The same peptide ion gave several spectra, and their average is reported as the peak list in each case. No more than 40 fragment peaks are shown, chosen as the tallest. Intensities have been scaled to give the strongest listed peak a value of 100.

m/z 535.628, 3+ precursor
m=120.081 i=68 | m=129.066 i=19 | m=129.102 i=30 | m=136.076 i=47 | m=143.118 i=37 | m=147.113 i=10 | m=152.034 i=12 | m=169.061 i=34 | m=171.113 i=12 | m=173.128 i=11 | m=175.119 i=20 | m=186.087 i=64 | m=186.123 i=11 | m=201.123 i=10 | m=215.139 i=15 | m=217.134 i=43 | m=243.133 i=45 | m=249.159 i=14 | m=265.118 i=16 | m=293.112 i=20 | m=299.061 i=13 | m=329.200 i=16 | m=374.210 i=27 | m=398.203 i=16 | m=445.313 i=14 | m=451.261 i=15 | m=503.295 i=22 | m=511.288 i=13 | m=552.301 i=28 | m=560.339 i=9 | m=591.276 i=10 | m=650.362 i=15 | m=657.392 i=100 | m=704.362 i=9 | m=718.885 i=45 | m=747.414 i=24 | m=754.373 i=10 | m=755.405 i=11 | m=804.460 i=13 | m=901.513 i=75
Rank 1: GQIEYIPFPDKLKG
Assignment confidence: 99%
Runners-up: none found
Chemical formula: C76H117N17O21
Cleavages seen: 7 of 13
Source protein: ADP-L-glycero-D-manno-heptose-6-epimerase (hldD, P67910)
Location: 257-270
Species: Escherichia coli
Residues the ladder does not order: G1-Q2, I3-Y5, K11-G14
Annotated peaks: 120.081: Imm-F, 136.076: Imm-Y, 169.061: b(2)-NH3, 186.087: b(2), 186.123: y(2)-H2O, 215.139: internal-IE-CO, 243.133: internal-IE, 265.118: internal-EY-CO, 293.112: internal-EY, 329.200: y(6)++, 374.210: internal-YIP, 445.313: y(4), 451.261: y(8)++, 560.339: y(5), 591.276: b(5), 657.392: y(6), 704.362: b(6), 804.460: y(7), 901.513: y(8)

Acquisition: The biological source of the sample is Escherichia coli. Fragmentation type: HCD.